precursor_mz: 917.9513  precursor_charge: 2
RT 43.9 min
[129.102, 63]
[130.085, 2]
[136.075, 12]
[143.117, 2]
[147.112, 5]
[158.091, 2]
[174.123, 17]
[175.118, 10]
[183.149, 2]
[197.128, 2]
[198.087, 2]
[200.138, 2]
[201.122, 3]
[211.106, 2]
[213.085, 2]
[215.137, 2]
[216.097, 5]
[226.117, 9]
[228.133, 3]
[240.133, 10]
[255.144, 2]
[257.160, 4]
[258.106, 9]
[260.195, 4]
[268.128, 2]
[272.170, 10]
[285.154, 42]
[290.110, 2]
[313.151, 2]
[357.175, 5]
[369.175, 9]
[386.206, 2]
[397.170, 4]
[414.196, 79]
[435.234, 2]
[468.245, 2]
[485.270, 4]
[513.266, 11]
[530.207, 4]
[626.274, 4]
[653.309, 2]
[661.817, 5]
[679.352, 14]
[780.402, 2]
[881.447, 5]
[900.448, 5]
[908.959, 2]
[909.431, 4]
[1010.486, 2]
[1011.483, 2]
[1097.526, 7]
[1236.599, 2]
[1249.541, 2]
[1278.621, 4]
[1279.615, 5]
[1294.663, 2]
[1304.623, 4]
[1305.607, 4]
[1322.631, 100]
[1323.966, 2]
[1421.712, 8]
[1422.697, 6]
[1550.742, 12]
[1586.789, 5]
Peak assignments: 129.102 is a_1 | 136.075 is immonium Y | 158.091 is y_1-17 | 175.118 is y_1 | 197.128 is int. VP | 198.087 is int. QS-18 | 216.097 is int. QS | 226.117 is int. PQ | 255.144 is y_2-17 | 257.160 is a_2 | 258.106 is int. QE | 268.128 is b_2-17 | 272.170 is y_2 | 285.154 is b_2 | 313.151 is int. PQS | 357.175 is int. QEV | 386.206 is a_3 | 397.170 is b_3-17 | 414.196 is b_3 | 435.234 is y_3 | 485.270 is a_4 | 513.266 is b_4 | 653.309 is y_11-17^2+ | 661.817 is y_11^2+ | 679.352 is y_5 | 780.402 is y_6 | 881.447 is y_7 | 909.431 is prec-17^2+ | 1010.486 is y_8 | 1011.483 is y_8 M+1 | 1097.526 is y_9 | 1304.623 is y_11-18 | 1305.607 is y_11-17 | 1322.631 is y_11 | 1421.712 is y_12 | 1550.742 is y_13
Likeliest peptide: (cam)-VQEVPQSETTPFYPR
Confidence: 70%
Also possible: other [30%]
Neutral mass: 1833.888 Da

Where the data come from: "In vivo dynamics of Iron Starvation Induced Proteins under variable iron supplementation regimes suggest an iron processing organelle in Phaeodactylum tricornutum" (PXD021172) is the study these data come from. Material from Phaeodactylum tricornutum was analysed. The digestion used trypsin. Data acquired on Q Exactive Plus.